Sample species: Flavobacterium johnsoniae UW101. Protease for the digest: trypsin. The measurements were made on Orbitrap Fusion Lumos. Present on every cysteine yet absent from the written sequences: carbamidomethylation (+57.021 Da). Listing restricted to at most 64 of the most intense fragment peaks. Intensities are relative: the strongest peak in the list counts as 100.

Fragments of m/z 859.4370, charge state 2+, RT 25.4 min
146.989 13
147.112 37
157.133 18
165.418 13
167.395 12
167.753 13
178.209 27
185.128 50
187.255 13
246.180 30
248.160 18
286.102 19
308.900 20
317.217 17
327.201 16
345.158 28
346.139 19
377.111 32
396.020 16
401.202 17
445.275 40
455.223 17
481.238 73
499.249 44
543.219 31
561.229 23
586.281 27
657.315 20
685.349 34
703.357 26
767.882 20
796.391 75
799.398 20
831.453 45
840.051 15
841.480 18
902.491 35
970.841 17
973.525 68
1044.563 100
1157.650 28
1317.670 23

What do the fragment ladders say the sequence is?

Precursor: m/z 859.4370; charge: 2+; neutral mass: 1716.859 Da.

y ladder, starting at 19.018 for water plus a proton, read from the C-terminus:
y1 147.112: +128.094 = K
y2 246.180: +99.068 = V
y3 317.217: +71.037 = A
y 445.275: +128.058 = a gap, perhaps Q, or A + G
y 703.357: +258.082 = possibly E + E
y 831.453: +128.096 = K
y 902.491: +71.038 = A
y 973.525: +71.034 = A
y 1044.563: +71.038 = A
y 1157.650: +113.087 = L/I
y 1317.670: +160.020 = C(+57.02)
The last y ion falls 400.20 short of MH+, which corresponds to residues left unassigned

b ladder, read from the N-terminal end, beginning with a proton (1.007):
b2 185.128: +184.121 = a gap, perhaps A + L/I
b4 401.202: +216.074 = a gap, perhaps D + T, or E + S
b5 561.229: +160.027 = C(+57.02)

Partial sequence: <184.121><216.074>CLAAAK<258.082><128.058>AVK. L = Leu or Ile.

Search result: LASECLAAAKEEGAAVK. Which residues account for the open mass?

184.121 = LA (calculated 184.121)
216.074 = SE (calculated 216.075)
258.082 = EE (calculated 258.085)
128.058 = GA (calculated 128.059)
Its calculated mass is 1716.872 Da, and the precursor gives 1716.859.

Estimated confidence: confident
What each peak is:
y1: 147.112
a2: 157.133
b2: 185.128
y2: 246.180
y3: 317.217
internal-LAAA: 327.201
internal-CLA: 345.158
internal-SEC: 377.111
b4: 401.202
y5: 445.275
b5-H2O: 543.219
b5: 561.229
y7-H2O: 685.349
y7: 703.357
y8: 831.453
y9: 902.491
y10: 973.525
y11: 1044.563
y12: 1157.650
y13: 1317.670